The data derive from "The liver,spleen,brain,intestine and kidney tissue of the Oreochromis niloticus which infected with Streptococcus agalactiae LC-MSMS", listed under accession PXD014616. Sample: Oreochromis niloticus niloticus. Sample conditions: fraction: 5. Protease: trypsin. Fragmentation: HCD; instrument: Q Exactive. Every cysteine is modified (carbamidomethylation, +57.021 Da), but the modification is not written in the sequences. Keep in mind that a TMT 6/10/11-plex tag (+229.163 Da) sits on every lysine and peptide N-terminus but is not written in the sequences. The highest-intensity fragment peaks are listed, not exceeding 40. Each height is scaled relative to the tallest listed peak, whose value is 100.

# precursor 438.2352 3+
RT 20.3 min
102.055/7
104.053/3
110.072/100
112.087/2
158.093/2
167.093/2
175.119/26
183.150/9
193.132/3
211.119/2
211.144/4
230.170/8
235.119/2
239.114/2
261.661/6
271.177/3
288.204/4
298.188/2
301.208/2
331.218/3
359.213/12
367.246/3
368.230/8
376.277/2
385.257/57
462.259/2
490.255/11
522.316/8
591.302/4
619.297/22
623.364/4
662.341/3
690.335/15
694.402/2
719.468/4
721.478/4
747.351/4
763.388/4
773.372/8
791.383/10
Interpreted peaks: imm(E) (102.06), imm(M) (104.05), imm(H) (110.07), imm(R-NH3) (112.09), y1-NH3 (158.09), y1 (175.12), internal PI-CO (183.15), y3²⁺ (193.13), internal TH-CO (211.12), internal PI (211.14), whole tag (230.17), internal HP (235.12), internal TH (239.11), y4²⁺ (261.66), y2-NH3 (271.18), y2 (288.20), a1 (331.22), b1 (359.21), y3-H2O (367.25), y3-NH3 (368.23), y3 (385.26), a2 (462.26), b2 (490.26), y4 (522.32), a3 (591.30), b3 (619.30), y5 (623.36), a4 (662.34), b4 (690.34), y6 (694.40), a5 (763.39), b5-H2O (773.37), b5 (791.38)
Possible sequences: {"EMEATHPIR": "99%"}
Chemical formula: C53[13C]4H94N15[15N]O17S
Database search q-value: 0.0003
Source protein: 14-3-3 protein beta/alpha-A (LOC100689836, I3J3G0)
Residues: 165-173
Species: Oreochromis niloticus
Precursor neutral mass: 1311.684 Da
Order not fixed by the main ion series: none